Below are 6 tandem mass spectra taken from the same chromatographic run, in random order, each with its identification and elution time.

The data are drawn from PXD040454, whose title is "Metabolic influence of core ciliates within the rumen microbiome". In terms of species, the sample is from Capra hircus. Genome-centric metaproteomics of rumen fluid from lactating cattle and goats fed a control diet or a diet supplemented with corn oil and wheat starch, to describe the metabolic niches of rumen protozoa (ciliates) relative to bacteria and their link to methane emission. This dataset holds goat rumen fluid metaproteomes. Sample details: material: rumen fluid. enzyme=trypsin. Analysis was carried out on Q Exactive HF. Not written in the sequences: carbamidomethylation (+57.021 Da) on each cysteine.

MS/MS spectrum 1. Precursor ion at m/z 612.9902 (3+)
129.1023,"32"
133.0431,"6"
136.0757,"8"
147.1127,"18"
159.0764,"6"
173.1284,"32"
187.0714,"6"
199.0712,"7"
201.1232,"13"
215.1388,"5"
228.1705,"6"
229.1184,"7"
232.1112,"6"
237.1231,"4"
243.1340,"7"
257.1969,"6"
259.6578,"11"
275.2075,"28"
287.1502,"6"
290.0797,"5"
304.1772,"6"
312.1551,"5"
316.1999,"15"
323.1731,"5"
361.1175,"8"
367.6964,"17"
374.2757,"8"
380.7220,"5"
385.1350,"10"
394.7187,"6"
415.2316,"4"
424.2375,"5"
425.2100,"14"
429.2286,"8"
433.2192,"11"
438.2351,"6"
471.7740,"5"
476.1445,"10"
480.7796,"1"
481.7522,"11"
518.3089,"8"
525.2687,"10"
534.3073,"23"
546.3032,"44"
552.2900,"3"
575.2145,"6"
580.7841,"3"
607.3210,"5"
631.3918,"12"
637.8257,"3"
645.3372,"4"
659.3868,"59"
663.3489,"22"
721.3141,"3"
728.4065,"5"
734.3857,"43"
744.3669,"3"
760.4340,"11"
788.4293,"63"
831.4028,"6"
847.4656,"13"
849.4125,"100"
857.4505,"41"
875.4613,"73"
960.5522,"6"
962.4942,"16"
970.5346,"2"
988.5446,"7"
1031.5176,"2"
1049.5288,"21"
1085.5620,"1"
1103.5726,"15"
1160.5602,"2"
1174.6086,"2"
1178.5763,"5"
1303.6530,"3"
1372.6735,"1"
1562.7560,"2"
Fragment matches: 147.1127 (y(1)) | 275.2075 (y(2)) | 374.2757 (y(3)) | 534.3073 (y(4)) | 663.3489 (y(5)) | 734.3857 (y(6)) | 367.6964 (y(6)++) | 849.4125 (y(7)) | 425.2100 (y(7)++) | 962.4942 (y(8)) | 481.7522 (y(8)++) | 1049.5288 (y(9)) | 525.2687 (y(9)++) | 1178.5763 (y(10)) | 304.1772 (b(2)) | 433.2192 (b(3)) | 546.3032 (b(4)) | 659.3868 (b(5)) | 788.4293 (b(6)) | 394.7187 (b(6)++) | 875.4613 (b(7)) | 438.2351 (b(7)++) | 988.5446 (b(8)) | 1103.5726 (b(9)) | 552.2900 (b(9)++) | 1174.6086 (b(10)) | 1303.6530 (b(11)) | 1562.7560 (b(13)) | 129.1023 (y(1)-H2O) | 257.1969 (y(2)-H2O) | 645.3372 (y(5)-H2O) | 323.1731 (y(5)-H2O++) | 831.4028 (y(7)-H2O) | 1031.5176 (y(9)-H2O) | 1160.5602 (y(10)-H2O) | 580.7841 (y(10)-H2O++) | 287.1502 (b(2)-NH3) | 857.4505 (b(7)-H2O) | 429.2286 (b(7)-H2O++) | 970.5346 (b(8)-H2O) | 1085.5620 (b(9)-H2O) | 518.3089 (a(4)) | 631.3918 (a(5)) | 760.4340 (a(6)) | 847.4656 (a(7)) | 960.5522 (a(8)) | 159.0764 (DA-CO internal) | 173.1284 (SL-CO internal) | 187.0714 (DA internal) | 201.1232 (SL internal) | 215.1388 (EL-CO internal) | 228.1705 (VK internal) | 229.1184 (LD internal) | 243.1340 (EL internal) | 290.0797 (EC internal) | 361.1175 (AEC internal) | 476.1445 (DAEC internal) | 133.0431 (imm. C(cam))
Call: FRELLESLDAECVKK (confidence 0.99)
Elution time: 38.8 minutes

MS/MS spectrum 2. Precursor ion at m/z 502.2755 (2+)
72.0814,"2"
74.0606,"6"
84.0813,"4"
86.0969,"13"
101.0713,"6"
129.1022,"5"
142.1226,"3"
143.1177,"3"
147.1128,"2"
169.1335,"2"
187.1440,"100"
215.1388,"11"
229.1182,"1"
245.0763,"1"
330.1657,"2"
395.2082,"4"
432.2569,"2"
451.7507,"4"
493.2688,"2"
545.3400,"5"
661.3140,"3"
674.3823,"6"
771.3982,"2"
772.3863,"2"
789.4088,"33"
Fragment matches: 147.1128 (y(1)) | 432.2569 (y(3)) | 545.3400 (y(4)) | 674.3823 (y(5)) | 789.4088 (y(6)) | 395.2082 (y(6)++) | 451.7507 (y(7)++) | 215.1388 (b(2)) | 330.1657 (b(3)) | 129.1022 (y(1)-H2O) | 771.3982 (y(6)-H2O) | 772.3863 (y(6)-NH3) | 74.0606 (a(1)) | 187.1440 (a(2)) | 493.2688 (prec-H2O++) | 229.1182 (ID internal) | 245.0763 (DE internal) | 84.0813 (imm. K-NH3) | 86.0969 (imm. L/I)
Call: TIDELREK (confidence 0.99)
Elution time: 14.7 minutes

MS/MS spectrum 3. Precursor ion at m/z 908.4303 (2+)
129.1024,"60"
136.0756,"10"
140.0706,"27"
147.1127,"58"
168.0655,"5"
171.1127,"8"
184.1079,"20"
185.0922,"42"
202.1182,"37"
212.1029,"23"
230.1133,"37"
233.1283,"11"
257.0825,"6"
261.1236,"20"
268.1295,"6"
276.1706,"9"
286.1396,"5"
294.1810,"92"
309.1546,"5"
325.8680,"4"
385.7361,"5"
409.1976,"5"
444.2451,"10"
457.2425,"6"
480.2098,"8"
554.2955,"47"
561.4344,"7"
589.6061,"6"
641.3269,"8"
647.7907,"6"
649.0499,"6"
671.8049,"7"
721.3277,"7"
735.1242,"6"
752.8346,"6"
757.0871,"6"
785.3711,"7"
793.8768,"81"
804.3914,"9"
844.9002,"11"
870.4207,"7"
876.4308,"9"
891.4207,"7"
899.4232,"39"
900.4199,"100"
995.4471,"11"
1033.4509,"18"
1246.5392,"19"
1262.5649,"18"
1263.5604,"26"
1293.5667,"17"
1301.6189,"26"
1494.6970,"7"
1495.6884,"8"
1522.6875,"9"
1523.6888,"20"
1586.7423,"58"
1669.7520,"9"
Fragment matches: 147.1127 (y(1)) | 294.1810 (y(2)) | 457.2425 (y(3)) | 554.2955 (y(4)) | 641.3269 (y(5)) | 804.3914 (y(6)) | 1301.6189 (y(10)) | 1586.7423 (y(13)) | 793.8768 (y(13)++) | 230.1133 (b(2)) | 1262.5649 (b(11)) | 1522.6875 (b(13)) | 1669.7520 (b(14)) | 129.1024 (y(1)-H2O) | 276.1706 (y(2)-H2O) | 785.3711 (y(13)-NH3++) | 212.1029 (b(2)-H2O) | 309.1546 (b(3)-H2O) | 995.4471 (b(9)-NH3) | 671.8049 (b(12)-NH3++) | 752.8346 (b(13)-H2O++) | 202.1182 (a(2)) | 899.4232 (prec-H2O++) | 185.0922 (SP internal) | 233.1283 (PY-CO internal) | 261.1236 (PY internal) | 268.1295 (PTS-H2O internal) | 286.1396 (PTS internal) | 136.0756 (imm. Y) | 1263.5604 (b(11) 13C)
Call: QTPTSPERDYSPYFK (confidence 0.99)
Elution time: 27.7 minutes

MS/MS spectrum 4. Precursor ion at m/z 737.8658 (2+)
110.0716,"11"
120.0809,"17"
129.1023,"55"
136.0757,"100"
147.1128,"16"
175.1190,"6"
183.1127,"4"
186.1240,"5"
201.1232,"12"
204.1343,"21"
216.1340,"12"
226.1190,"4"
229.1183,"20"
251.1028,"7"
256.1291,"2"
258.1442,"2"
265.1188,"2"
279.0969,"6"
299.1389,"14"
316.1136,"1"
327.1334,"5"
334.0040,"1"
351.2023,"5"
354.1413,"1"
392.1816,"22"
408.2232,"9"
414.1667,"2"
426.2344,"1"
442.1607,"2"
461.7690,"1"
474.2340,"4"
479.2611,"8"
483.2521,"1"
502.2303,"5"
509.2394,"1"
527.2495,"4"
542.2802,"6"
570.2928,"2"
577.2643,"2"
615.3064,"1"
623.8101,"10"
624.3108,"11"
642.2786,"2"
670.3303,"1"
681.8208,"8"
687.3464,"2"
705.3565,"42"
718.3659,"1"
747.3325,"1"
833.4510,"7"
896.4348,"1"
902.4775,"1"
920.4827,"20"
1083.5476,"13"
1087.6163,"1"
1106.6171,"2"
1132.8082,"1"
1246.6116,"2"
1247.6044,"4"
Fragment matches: 147.1128 (y(1)) | 204.1343 (y(2)) | 351.2023 (y(3)) | 408.2232 (y(4)) | 479.2611 (y(5)) | 705.3565 (y(7)) | 833.4510 (y(8)) | 920.4827 (y(9)) | 1083.5476 (y(10)) | 542.2802 (y(10)++) | 1246.6116 (y(11)) | 623.8101 (y(11)++) | 229.1183 (b(2)) | 392.1816 (b(3)) | 642.2786 (b(5)) | 129.1023 (y(1)-H2O) | 186.1240 (y(2)-H2O) | 687.3464 (y(7)-H2O) | 902.4775 (y(9)-H2O) | 201.1232 (a(2)) | 216.1340 (SK internal) | 251.1028 (YS internal) | 279.0969 (DY internal) | 299.1389 (YY-CO internal) | 327.1334 (YY internal) | 414.1667 (YYS internal) | 426.2344 (KPEA internal) | 442.1607 (DYY internal) | 502.2303 (PEAGF internal) | 120.0809 (imm. F) | 136.0757 (imm. Y) | 624.3108 (y(11)++ 13C)
Call: LDYYSKPEAGFGK (confidence 0.99)
Elution time: 26.5 minutes

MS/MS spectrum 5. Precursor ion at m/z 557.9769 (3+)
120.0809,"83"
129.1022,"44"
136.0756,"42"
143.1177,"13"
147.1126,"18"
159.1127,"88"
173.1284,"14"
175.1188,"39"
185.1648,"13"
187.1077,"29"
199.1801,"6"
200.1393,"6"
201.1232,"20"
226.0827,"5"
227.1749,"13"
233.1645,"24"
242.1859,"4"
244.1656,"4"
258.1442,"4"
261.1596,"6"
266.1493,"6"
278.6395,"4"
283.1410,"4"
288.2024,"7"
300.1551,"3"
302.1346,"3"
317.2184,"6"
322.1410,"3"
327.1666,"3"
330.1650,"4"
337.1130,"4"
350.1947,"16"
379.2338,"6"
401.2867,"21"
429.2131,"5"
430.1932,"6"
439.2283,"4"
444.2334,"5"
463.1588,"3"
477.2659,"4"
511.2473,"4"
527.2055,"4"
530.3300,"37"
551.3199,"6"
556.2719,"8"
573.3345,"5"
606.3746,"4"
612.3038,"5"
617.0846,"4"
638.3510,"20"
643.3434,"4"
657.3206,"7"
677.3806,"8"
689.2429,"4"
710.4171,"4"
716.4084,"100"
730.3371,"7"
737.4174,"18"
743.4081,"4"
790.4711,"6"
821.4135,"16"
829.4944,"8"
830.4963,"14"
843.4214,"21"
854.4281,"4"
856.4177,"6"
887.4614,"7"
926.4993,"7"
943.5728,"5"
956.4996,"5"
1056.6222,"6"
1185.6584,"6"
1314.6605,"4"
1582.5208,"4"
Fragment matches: 175.1188 (y(1)) | 288.2024 (y(2)) | 401.2867 (y(3)) | 530.3300 (y(4)) | 716.4084 (y(5)) | 829.4944 (y(6)) | 1056.6222 (y(8)) | 1185.6584 (y(9)) | 743.4081 (y(12)++) | 187.1077 (b(2)) | 302.1346 (b(3)) | 730.3371 (b(7)) | 843.4214 (b(8)) | 956.4996 (b(9)) | 350.1947 (y(5)-NH3++) | 677.3806 (y(11)-NH3++) | 159.1127 (a(2)) | 199.1801 (LI-CO internal) | 227.1749 (LI internal) | 258.1442 (KE internal) | 429.2131 (IWE internal) | 430.1932 (DGKE internal)
Call: SVDGKENLIWELLR (confidence 0.99)
Elution time: 68.8 minutes

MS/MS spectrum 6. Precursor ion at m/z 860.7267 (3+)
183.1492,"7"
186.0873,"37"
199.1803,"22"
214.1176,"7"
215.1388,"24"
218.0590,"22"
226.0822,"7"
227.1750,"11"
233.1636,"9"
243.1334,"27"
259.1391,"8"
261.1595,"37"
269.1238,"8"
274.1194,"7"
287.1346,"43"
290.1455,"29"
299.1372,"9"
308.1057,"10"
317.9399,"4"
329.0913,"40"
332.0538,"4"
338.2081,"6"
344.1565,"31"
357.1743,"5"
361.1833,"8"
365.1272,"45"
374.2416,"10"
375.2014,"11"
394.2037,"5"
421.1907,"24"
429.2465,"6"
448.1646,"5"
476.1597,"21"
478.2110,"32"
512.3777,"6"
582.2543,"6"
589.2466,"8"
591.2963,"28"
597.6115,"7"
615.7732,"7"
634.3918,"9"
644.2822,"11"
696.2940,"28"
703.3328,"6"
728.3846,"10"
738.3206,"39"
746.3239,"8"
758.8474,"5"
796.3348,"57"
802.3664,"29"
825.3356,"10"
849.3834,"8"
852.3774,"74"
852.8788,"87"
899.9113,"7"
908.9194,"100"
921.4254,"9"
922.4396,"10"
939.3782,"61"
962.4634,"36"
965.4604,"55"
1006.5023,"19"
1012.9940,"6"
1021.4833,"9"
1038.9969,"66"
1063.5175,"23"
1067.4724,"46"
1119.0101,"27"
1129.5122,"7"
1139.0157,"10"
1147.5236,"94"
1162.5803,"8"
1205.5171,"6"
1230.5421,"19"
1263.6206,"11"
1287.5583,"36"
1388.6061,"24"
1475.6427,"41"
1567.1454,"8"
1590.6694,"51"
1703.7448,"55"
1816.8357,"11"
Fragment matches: 290.1455 (y(2)) | 582.2543 (y(4)) | 696.2940 (y(5)) | 825.3356 (y(6)) | 939.3782 (y(7)) | 1067.4724 (y(8)) | 1230.5421 (y(9)) | 615.7732 (y(9)++) | 1287.5583 (y(10)) | 644.2822 (y(10)++) | 1388.6061 (y(11)) | 1475.6427 (y(12)) | 738.3206 (y(12)++) | 1590.6694 (y(13)) | 1703.7448 (y(14)) | 852.3774 (y(14)++) | 1816.8357 (y(15)) | 908.9194 (y(15)++) | 965.4604 (y(16)++) | 1038.9969 (y(17)++) | 1119.0101 (y(18)++) | 1147.5236 (y(19)++) | 287.1346 (b(3)) | 344.1565 (b(4)) | 899.9113 (y(15)-H2O++) | 1139.0157 (y(19)-NH3++) | 269.1238 (b(3)-H2O) | 746.3239 (b(7)-H2O) | 259.1391 (a(3)) | 186.0873 (GQ internal) | 199.1803 (LI-CO internal) | 218.0590 (GC internal) | 227.1750 (LI internal) | 233.1636 (FL-CO internal) | 261.1595 (FL internal) | 308.1057 (CF internal) | 365.1272 (GCF internal) | 374.2416 (FLI internal) | 421.1907 (CFL internal) | 478.2110 (GCFL internal) | 852.8788 (y(14)++ 13C)
Call: TGQGCFLIIDSTGYKNENYEDR (confidence 0.99)
Elution time: 45.3 minutes